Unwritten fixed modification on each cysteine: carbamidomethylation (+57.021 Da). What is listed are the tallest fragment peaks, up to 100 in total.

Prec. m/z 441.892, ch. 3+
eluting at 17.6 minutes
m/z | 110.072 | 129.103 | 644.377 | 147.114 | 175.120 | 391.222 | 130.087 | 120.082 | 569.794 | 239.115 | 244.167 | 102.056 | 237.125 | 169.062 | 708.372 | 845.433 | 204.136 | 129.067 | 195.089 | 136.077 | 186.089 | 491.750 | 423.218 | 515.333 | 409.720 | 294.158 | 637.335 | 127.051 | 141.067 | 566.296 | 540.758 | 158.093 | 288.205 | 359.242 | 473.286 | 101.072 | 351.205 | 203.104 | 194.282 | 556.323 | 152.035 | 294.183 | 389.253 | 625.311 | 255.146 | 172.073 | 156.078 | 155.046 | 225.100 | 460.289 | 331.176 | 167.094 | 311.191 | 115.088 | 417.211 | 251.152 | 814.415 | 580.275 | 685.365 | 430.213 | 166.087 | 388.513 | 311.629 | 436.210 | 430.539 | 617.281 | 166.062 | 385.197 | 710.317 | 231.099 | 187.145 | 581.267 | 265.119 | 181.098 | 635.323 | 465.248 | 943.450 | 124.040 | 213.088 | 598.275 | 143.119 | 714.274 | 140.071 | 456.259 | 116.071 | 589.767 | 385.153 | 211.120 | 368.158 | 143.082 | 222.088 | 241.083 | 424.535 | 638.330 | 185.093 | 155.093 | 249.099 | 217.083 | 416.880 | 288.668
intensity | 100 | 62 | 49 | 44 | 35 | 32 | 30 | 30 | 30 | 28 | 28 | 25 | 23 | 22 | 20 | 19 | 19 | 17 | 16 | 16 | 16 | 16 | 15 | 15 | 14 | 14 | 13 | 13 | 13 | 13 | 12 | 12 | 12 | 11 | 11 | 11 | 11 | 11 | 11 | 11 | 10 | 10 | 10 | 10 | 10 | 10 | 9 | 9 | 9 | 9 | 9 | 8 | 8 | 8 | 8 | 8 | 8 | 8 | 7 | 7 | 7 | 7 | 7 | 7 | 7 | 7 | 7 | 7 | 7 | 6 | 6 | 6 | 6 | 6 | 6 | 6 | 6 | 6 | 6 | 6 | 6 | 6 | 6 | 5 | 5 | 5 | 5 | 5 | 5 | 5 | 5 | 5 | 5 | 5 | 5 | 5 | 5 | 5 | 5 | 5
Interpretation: GQGVHHAASQFGK
Estimated confidence: secure
Formula: C57H86N20O17
Monoisotopic mass: 1322.6480 Da
Share of listed intensity explained: 40%
Bond coverage: 9 of 12
Species: Homo sapiens
Measured neutral mass: 1322.654 Da
Residues the ladder does not order: G1-Q2, G3-V4, S9-Q10
Fragment assignments: 110.072 is immonium H | 129.103 is y1-H2O | 147.114 is y1 | 130.087 is y1-NH3 | 120.082 is immonium F | 569.794 is y11 2+ | 169.062 is b2-NH3 | 708.372 is y7 | 845.433 is y8 | 204.136 is y2 | 186.089 is b2 | 491.750 is y9 2+ | 423.218 is y8 2+ | 294.158 is int GVH | 637.335 is y6 | 566.296 is y5 | 158.093 is a2 | 101.072 is immonium Q | 351.205 is y3 | 625.311 is y12-NH3 2+ | 225.100 is b3-H2O | 580.275 is b12-H2O 2+

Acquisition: Species of origin: Homo sapiens. Sample details: material: saliva; clinical group: healthy; fraction: 7. For these spectra the fragmentation method was HCD.